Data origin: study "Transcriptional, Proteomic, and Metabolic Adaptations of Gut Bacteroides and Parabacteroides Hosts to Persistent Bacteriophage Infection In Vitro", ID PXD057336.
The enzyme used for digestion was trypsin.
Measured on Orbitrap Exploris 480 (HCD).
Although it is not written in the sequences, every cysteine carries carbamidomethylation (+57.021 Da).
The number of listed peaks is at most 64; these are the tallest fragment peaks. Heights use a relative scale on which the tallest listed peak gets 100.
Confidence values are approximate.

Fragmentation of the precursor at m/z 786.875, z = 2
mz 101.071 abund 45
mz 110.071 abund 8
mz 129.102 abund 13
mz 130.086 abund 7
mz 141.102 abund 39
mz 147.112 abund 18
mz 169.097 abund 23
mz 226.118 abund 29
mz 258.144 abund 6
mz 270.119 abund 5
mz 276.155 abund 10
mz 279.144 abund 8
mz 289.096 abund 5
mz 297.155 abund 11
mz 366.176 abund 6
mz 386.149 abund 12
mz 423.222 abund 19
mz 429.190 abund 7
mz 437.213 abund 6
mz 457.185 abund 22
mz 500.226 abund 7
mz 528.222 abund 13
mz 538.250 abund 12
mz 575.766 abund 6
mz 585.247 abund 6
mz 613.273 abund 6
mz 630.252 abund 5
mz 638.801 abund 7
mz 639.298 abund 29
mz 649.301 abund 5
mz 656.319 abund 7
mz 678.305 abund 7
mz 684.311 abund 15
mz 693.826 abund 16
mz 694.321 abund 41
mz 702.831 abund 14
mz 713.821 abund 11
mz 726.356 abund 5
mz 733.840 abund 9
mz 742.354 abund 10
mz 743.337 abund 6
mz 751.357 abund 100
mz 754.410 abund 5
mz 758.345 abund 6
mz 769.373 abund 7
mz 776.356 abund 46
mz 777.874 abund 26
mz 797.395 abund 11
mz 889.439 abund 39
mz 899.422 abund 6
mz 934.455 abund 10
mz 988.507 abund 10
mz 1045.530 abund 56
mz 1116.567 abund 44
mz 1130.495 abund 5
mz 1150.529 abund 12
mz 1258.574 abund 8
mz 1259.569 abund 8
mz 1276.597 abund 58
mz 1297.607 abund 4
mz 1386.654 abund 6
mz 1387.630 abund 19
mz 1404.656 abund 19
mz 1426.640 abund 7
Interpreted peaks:
* 147.112 = y1+ +K
* 276.155 = y2+ +E
* 423.222 = y3+ +F
* 538.250 = y4+ +D
* 639.298 = y5+ +T
* 776.356 = y6+ +H
* 889.439 = y7+ +I
* 988.507 = y8+ +V
* 1045.530 = y9+ +G
* 1116.567 = y10+ +A
* 1276.597 = y11+ +C
* 638.801 = y11++
* 1404.656 = y12+ +Q
* 702.831 = y12++
* 751.357 = y13++ +P
* 169.097 = b2+ +AP
* 297.155 = b3+ +Q
* 457.185 = b4+ +C
* 528.222 = b5+ +A
* 585.247 = b6+ +G
* 684.311 = b7+ +V
* 797.395 = b8+ +I
* 934.455 = b9+ +H
* 1150.529 = b11+ +TD
* 575.766 = b11++
* 1297.607 = b12+ +F
* 649.301 = b12++
* 1426.640 = b13+ +E
* 713.821 = b13++
* 129.102 = y1-H2O+
* 130.086 = y1-NH3+
* 258.144 = y2-H2O+
* 758.345 = y6-H2O+
* 1258.574 = y11-H2O+
* 1259.569 = y11-NH3+
* 1386.654 = y12-H2O+
* 1387.630 = y12-NH3+
* 693.826 = y12-H2O++
* 694.321 = y12-NH3++
* 742.354 = y13-H2O++
* 279.144 = b3-H2O+
* 141.102 = a2+
* 429.190 = a4+
* 500.226 = a5+
* 656.319 = a7+
* 777.874 = p-H2O++
* 226.118 = internal PQ
* 289.096 = internal QC
* 386.149 = internal PQC
* 613.273 = internal PQCAGV
* 101.071 = imm(Q)
* 110.071 = imm(H)
Interpretation: APQCAGVIHTDFEK (0.99)
Modified residues: only the fixed ones
Share of listed intensity explained: 93%
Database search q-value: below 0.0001
Neutral mass: 1571.735 Da
Residues the ladder does not order: none